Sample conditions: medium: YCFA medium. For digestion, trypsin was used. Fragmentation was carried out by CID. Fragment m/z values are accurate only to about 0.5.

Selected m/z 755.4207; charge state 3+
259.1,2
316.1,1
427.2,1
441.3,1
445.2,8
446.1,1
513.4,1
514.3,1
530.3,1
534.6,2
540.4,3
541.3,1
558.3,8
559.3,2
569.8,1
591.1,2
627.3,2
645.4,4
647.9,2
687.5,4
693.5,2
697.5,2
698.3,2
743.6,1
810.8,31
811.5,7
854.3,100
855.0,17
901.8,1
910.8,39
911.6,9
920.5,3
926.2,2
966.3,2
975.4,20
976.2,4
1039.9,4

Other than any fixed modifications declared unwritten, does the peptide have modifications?
None to report.

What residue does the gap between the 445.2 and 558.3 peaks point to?
A gap of 113.1 fits leucine or isoleucine (L/I), residue mass 113.1.

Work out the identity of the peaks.
- 591.1: y11^2
- 810.8: y15^2
- 854.3: y16^2 +S
- 910.8: y17^2 +I
- 975.4: y18^2 +E
- 1039.9: y19^2 +E
- 693.5: y19^3
- 445.2: b4
- 558.3: b5 +I
- 645.4: b6 +S
- 540.4: b5-H2O
- 446.1: b4 M+1
- 541.3: b5-H2O M+1
- 559.3: b5 M+1

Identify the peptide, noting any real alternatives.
{"DAEEISPQTLINIKPVQAAVK": "99%"}

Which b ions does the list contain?
b4, b5 and b6.

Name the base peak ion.
The ion observed at m/z 854.3 is y16^2. It represents the last 16 residues (SPQTLINIKPVQAAVK), charge 2+.

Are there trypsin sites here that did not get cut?
None present.